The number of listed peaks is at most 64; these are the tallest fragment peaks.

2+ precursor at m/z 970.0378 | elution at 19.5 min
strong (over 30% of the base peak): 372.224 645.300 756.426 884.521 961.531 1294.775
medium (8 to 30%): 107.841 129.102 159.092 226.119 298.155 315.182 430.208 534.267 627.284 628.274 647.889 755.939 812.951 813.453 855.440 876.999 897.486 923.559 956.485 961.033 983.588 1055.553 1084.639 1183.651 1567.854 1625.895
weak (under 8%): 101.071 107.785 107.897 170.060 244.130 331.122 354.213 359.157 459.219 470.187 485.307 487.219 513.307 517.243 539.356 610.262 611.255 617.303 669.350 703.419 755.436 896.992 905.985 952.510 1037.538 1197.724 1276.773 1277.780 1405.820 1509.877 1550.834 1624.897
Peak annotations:
372.224,y3 +PQK
485.307,y4 +L
756.426,y7 +PSS
884.521,y8 +K
983.588,y9 +V
1084.639,y10 +T
1197.724,y11 +L
1294.775,y12 +P
647.889,y12²⁺
1509.877,y14 +SQ
755.436,y14²⁺
1624.897,y15 +D
812.951,y15²⁺
876.999,y16²⁺ +K
315.182,b2 +WK
430.208,b3 +D
517.243,b4 +S
645.300,b5 +Q
855.440,b7 +PL
956.485,b8 +T
1055.553,b9 +V
1183.651,b10 +K
1567.854,b14
896.992,b16²⁺ +PQ
129.102,y1-H2O
354.213,y3-H2O
1276.773,y12-H2O
1405.820,y13-NH3
298.155,b2-NH3
627.284,b5-H2O
628.274,b5-NH3
1037.538,b9-H2O
1550.834,b14-NH3
617.303,a5
961.033,parent-H2O²⁺
961.531,parent-NH3²⁺
226.119,int QP
244.130,int KD
459.219,int KDSQ
539.356,int PLTVK
101.071,imm Q
159.092,imm W
755.939,y14²⁺ M+1
813.453,y15²⁺ M+1
897.486,b16²⁺ M+1
1277.780,y12-H2O M+1
1625.895,y15 M+1
Best match: WKDSQPLTVKPSSLPQK
Posterior probability: 0.99
Elemental formula: C88H143N23O26; Calculated mass: 1938.0575 Da; Precursor error: +1.8 ppm; Intensity explained: 87%; Bond coverage: 13 of 16; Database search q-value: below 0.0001; Protein match: Beta-hexosaminidase Amuc_2136 (Amuc_2136, B2UPR7); Organism: Akkermansia muciniphila; Stretches of unproven order: P11-S13, P15-Q16

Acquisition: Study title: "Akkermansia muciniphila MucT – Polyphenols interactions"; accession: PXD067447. The sample was taken from Akkermansia muciniphila ATCC BAA-835. Sample details: strain: MucT (ATCC BAA-835); material: cells; medium: basal medium; treatment: vehicle control; time: 12 h. The sample was digested using trypsin. Instrument and fragmentation method: Orbitrap Exploris 480, HCD.